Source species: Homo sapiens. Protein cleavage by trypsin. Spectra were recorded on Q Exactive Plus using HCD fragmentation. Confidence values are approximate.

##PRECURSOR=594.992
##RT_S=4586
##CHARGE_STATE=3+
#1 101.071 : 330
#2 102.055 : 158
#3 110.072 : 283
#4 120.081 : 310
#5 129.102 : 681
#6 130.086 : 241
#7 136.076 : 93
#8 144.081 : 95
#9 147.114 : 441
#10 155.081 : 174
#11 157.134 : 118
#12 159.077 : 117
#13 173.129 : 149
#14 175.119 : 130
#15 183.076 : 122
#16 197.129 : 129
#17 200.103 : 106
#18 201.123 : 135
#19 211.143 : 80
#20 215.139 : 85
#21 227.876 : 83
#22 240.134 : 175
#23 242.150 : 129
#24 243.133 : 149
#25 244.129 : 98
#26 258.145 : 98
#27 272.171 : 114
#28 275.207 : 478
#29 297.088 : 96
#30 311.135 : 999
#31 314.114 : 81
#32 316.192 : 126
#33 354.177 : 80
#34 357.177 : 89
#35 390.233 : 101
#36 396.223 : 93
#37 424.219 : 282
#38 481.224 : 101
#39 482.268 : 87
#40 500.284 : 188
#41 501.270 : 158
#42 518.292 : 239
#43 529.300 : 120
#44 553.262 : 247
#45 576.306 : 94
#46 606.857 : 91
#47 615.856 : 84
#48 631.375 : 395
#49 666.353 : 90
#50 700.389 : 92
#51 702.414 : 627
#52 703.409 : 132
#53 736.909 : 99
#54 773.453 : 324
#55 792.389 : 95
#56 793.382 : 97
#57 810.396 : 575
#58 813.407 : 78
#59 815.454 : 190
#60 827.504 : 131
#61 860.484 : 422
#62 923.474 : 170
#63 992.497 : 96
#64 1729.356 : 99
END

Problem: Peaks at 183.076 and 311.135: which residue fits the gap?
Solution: The difference is 128.059, which corresponds to glutamine (Q), residue mass 128.059.

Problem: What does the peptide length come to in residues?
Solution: 16 amino acid residues.

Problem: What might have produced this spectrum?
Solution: [-17.0265]-QAQLEKELSAALQDKK
Conf.: 99%
Close rivals: n/a

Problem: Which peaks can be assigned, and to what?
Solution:
mz,ion
147.114,y1
275.207,y2
390.233,y3
518.292,y4
631.375,y5
316.192,y5^2
702.414,y6
773.453,y7
860.484,y8
615.856,y11^2
183.076,b2
311.135,b3
424.219,b4
553.262,b5
810.396,b7
923.474,b8
129.102,y1-H2O
130.086,y1-NH3
500.284,y4-H2O
501.270,y4-NH3
606.857,y11-H2O^2
792.389,b7-H2O
793.382,b7-NH3
992.497,b9-H2O
155.081,a2
396.223,a4
159.077,internal SA
173.129,internal LS-CO
200.103,internal AQ
201.123,internal LS
215.139,internal LE-CO
240.134,internal EK-H2O
242.150,internal QL
243.133,internal LE
244.129,internal DK
258.145,internal EK
357.177,internal LQD
101.071,imm(Q)
102.055,imm(E)

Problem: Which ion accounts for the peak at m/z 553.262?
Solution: The peak at m/z 553.262 belongs to b5, i.e. the first 5 residues (QAQLE), charge 1+.

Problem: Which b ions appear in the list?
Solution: b2, b3, b4, b5, b7 and b8.

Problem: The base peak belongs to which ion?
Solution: The peak at m/z 311.135 is assigned to b3, which represents the first 3 residues (QAQ), charge 1+.

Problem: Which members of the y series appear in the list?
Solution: y1, y2, y3, y4, y5, y6, y7, y8 and y11.